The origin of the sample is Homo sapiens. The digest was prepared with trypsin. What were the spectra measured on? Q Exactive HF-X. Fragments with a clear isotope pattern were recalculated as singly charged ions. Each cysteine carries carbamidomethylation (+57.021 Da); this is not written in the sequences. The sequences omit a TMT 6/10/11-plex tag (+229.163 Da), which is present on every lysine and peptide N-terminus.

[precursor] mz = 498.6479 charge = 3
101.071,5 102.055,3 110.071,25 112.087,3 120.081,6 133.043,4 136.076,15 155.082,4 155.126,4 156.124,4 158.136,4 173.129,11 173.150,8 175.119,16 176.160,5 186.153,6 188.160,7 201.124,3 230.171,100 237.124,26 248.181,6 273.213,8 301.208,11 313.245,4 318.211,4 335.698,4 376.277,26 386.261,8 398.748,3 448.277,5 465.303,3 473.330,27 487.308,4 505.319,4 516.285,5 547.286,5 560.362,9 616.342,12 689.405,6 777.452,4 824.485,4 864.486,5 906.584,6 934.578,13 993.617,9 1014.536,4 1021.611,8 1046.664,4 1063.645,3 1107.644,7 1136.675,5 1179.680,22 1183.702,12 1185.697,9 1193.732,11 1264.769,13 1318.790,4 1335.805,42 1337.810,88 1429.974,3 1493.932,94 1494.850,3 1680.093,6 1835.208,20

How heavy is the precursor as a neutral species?
M = (m/z − 1.00728) × 3 = 1492.922 Da.

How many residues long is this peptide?
7 amino acid residues.

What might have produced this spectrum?
AFKESPK
Confidence in the match: 0.99

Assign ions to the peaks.
whole tag 230.17; precursor 1493.93; y2 473.33; y1 376.28; b4 934.58; b1 301.21; y6 1193.73; y3 560.36; a5 993.62; a1 273.21; b5 1021.61; a4 906.58; immonium F 120.08; y4 689.41; b2 448.28; y5 1046.66; immonium E 102.06